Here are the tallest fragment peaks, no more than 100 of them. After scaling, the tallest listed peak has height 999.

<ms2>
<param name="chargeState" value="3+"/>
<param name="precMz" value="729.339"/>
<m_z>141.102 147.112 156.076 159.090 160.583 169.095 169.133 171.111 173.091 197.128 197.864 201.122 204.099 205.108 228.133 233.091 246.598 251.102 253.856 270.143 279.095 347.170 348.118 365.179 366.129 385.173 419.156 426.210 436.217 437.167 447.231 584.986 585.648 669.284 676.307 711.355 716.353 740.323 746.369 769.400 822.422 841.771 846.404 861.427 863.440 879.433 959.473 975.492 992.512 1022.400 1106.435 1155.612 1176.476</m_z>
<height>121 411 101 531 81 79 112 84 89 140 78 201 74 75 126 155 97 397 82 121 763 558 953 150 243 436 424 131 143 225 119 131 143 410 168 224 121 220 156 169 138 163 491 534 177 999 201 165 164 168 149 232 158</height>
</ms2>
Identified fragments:
mz,ion
141.102,int AP-28
147.112,y(1)
159.090,immonium W
169.095,int AP
171.111,int LG
173.091,int AT
201.122,int TV
251.102,a(2)
270.143,int PAT
279.095,b(2)
347.170,y(2)-18
348.118,b(3)-18
365.179,y(2)
366.129,b(3)
385.173,int PATD
419.156,b(4)-18
436.217,y(3)
437.167,b(4)
822.422,y(6)
861.427,y(7)-18
879.433,y(7)
975.492,y(8)-17
992.512,y(8)
1022.400,b(11)
1176.476,b(13)-18
Hits:
- YDSAPATDGSGTALGWTVAW(diox)K (confidence 90%)
PTMs: dioxidation on W20; Explained intensity: 65%; Bond coverage: 10 of 20; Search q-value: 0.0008; Source protein: Streptavidin (P22629); Position in protein: 84-104; Protein's organism: Streptomyces avidinii; Neutral mass: 2184.995 Da; Order taken from the database: Y1-D2, P5-G11, T12-A13, W16-V18

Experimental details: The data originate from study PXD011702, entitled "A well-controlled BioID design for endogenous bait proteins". The sample analysed here came from Homo sapiens. Sample details: strain: HCT116; material: cells; treatment: doxorubicin and biotin; dose: doxorubicin 1 µM; biotin 50 µM; time: 24 h; medium: McCoy's 5A with dialyzed FBS; extract: streptavidin enrichment of biotinylated proteins. Protease used: trypsin. The spectra were recorded on Q Exactive. The peak lists were processed by MaxQuant, which moves fragments of known charge to their 1+ m/z.